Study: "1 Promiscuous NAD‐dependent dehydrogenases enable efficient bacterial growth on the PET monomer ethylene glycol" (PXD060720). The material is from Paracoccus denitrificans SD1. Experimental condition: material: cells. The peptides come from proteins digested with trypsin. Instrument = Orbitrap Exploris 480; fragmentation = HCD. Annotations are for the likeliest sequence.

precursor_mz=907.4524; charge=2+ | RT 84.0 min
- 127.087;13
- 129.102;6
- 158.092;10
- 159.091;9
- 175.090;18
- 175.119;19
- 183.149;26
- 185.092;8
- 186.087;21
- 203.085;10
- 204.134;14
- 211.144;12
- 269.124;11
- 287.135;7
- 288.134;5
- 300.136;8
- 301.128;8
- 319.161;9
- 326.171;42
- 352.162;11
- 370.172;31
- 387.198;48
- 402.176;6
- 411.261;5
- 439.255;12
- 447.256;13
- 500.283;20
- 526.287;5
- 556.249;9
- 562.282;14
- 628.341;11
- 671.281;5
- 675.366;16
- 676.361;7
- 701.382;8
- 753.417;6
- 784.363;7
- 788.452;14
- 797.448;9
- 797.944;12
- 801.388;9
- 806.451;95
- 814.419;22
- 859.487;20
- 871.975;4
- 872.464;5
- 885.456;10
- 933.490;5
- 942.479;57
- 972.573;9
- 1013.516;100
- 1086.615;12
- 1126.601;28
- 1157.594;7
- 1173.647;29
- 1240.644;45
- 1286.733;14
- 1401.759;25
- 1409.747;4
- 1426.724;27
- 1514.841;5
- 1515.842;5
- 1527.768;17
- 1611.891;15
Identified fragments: 175.119 is y1+; 387.198 is y3+; 500.283 is y4+; 628.341 is y5+; 814.419 is y6+; 885.456 is y7+; 942.479 is y8+; 1013.516 is y9+; 1126.601 is y10+; 1240.644 is y11+; 1426.724 is y12+; 1527.768 is y13+; 186.087 is b2+; 287.135 is b3+; 801.388 is b7+; 269.124 is b3-H2O+; 370.172 is b4-H2O+; 556.249 is b5-H2O+; 671.281 is b6-NH3+; 784.363 is b7-NH3+; 158.092 is a2+; 183.149 is internal LP-CO; 211.144 is internal LP; 288.134 is internal TW; 301.128 is internal WN; 326.171 is internal LPD; 402.176 is internal TWN; 159.091 is immonium W
Possible identities:
* NATTWNIAGAWQLPDR (confidence 0.99)
Modifications: none | Molecular formula: C81H120N24O24 | Monoisotopic mass: 1812.8907 Da | Precursor error: -0.3 ppm | Matched intensity: 57% | Bonds covered: 13 of 15 | From protein: TonB-dependent receptor (Pden_4382, A1BAA2) | Position in protein: 398-413 | Species: Paracoccus denitrificans | Stretches of unproven order: N1-A2, P14-D15